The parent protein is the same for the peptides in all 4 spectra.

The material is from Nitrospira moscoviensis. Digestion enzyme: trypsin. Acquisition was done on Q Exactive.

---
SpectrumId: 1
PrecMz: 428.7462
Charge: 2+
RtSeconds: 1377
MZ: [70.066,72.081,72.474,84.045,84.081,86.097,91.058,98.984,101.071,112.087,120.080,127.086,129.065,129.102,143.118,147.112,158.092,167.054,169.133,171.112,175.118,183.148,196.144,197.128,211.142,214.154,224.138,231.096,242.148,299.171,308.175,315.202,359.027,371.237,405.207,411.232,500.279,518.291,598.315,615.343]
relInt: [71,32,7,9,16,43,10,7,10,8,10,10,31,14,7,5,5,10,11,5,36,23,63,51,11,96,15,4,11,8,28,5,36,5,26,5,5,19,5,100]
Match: QIPLTER
Confidence: almost certain
Peak annotations: 70.066 = imm P, 84.045 = imm E-H2O, 86.097 = imm L/I, 101.071 = a1, 112.087 = imm R-NH3, 158.092 = y1-NH3, 175.118 = y1, 183.148 = IP-CO internal, 211.142 = IP internal, 214.154 = a2, 224.138 = b2-H2O, 231.096 = TE internal, 242.148 = b2, 299.171 = y5-H2O^2, 308.175 = y5^2, 405.207 = y3, 500.279 = y4-H2O, 518.291 = y4, 598.315 = y5-NH3, 615.343 = y5

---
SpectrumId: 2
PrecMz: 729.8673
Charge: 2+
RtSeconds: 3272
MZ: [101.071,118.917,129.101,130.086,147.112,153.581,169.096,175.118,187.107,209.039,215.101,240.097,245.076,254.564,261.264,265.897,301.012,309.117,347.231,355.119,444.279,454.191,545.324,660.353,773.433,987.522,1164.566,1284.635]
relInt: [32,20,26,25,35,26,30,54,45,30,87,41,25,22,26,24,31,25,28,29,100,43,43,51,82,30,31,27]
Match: VDEQDVIDTPSLK
Confidence: almost certain
Peak annotations: 101.071 = imm Q, 129.101 = y1-H2O, 130.086 = y1-NH3, 147.112 = y1, 187.107 = a2, 215.101 = b2, 245.076 = DE internal, 347.231 = y3, 444.279 = y4, 454.191 = b4-H2O, 545.324 = y5, 660.353 = y6, 773.433 = y7, 987.522 = y9

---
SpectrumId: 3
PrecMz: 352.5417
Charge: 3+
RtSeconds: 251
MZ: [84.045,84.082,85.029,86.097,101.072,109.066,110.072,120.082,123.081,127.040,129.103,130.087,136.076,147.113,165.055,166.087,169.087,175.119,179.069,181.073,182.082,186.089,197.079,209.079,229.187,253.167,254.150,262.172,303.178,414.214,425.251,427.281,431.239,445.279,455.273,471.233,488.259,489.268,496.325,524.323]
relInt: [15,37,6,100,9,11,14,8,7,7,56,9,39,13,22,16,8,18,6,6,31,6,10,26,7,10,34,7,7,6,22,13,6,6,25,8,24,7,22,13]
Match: IRGQLGQQR
Confidence: almost certain
Peak annotations: 84.045 = imm Q-NH3, 86.097 = imm L/I, 101.072 = imm Q, 175.119 = y1, 253.167 = b2-NH3, 303.178 = y2, 414.214 = y3-NH3, 427.281 = a4, 431.239 = y3, 455.273 = b4, 471.233 = y4-NH3, 488.259 = y4

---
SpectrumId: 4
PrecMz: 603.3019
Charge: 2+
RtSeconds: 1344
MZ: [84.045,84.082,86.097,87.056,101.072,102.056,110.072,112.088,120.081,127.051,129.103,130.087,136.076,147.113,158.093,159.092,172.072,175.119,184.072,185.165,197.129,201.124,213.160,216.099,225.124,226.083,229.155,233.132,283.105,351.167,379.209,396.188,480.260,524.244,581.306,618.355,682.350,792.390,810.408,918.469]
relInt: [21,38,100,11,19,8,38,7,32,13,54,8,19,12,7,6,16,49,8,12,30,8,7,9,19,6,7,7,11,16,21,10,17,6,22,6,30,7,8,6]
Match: [Gln->pyro-Glu]-QLGNQTTTGFR
Confidence: almost certain
Peak annotations: 84.045 = a1, 86.097 = imm L/I, 87.056 = imm N, 101.072 = imm Q, 112.088 = imm R-NH3, 120.081 = imm F, 158.093 = y1-NH3, 172.072 = GN internal, 175.119 = y1, 197.129 = a2, 225.124 = b2, 379.209 = y3, 396.188 = b4, 480.260 = y4, 524.244 = b5, 581.306 = y5, 682.350 = y6, 792.390 = y7-H2O, 810.408 = y7

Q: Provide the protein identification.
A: Outer membrane protein assembly factor BamA (NITMOv2_3540, A0A0K2GH52).

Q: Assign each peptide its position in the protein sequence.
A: VDEQDVIDTPSLK (400-412), IRGQLGQQR (485-493), QLGNQTTTGFR (576-586), QIPLTER (658-664).

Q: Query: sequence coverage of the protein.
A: That is 40 of 780 residues, so 5%.